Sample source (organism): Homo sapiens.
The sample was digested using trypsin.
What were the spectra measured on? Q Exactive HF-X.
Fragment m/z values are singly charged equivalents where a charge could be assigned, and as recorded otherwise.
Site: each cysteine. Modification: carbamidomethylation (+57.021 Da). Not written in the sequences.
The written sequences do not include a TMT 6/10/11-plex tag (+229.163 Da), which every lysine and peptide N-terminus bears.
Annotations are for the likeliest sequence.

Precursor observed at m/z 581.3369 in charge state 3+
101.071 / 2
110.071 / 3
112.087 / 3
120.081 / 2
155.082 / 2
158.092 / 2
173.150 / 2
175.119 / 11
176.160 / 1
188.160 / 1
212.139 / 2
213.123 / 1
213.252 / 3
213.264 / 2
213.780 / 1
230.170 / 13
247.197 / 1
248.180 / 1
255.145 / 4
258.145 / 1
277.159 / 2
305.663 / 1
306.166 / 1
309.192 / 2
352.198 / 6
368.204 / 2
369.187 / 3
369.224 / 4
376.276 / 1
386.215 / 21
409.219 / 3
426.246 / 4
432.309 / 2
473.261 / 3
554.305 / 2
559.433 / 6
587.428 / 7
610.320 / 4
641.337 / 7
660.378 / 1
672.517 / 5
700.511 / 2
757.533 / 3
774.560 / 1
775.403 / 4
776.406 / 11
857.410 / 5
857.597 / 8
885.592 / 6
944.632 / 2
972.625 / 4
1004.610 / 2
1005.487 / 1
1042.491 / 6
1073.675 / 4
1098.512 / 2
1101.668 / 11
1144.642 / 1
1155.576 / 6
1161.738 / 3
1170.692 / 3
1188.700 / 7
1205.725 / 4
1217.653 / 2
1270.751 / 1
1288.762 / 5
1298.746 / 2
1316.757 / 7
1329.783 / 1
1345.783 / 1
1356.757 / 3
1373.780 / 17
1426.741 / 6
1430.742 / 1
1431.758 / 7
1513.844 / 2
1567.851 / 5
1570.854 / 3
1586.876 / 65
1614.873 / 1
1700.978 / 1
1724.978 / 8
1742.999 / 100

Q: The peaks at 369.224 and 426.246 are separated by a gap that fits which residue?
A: Observed 57.022, residue mass 57.021, matched to glycine (G).

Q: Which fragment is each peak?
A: y1 +R (175.119) | y3 +PP (369.224) | y4 +G (426.246) | y5 +Q (554.305) | y6 +S (641.337) | y8 +SE (857.410) | y10 +GQ (1042.491) | y11 +L (1155.576) | b1 +K (587.428) | b2 +L (700.511) | b3 +G (757.533) | b4 +Q (885.592) | b5 +S (972.625) | b6 +E (1101.668) | b7 +S (1188.700) | b8 +Q (1316.757) | b9 +G (1373.780) | y1-NH3 (158.092) | y2-NH3 (255.145) | y3-NH3 (352.198) | y4-NH3 (409.219) | b7-H2O (1170.692) | b8-H2O (1298.746) | b9-NH3 (1356.757) | a1 (559.433) | a2 (672.517) | a4 (857.597) | a5 (944.632) | a6 (1073.675) | a8 (1288.762) | a9 (1345.783) | imm. Q (101.071) | imm. R-NH3 (112.087) | whole tag (230.170)

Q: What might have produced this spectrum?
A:
* KLGQSESQGPPR	99%

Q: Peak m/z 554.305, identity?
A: Ion y5 is the peak at m/z 554.305: the last 5 residues (QGPPR), charge 1+.

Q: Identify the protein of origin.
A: 26S proteasome non-ATPase regulatory subunit 9 (PSMD9, O00233), residues 123 to 134.

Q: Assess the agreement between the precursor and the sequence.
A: The calculated m/z is 581.3369, so the error is 0.0 ppm.

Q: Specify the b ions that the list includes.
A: b1, b2, b3, b4, b5, b6, b7, b8 and b9.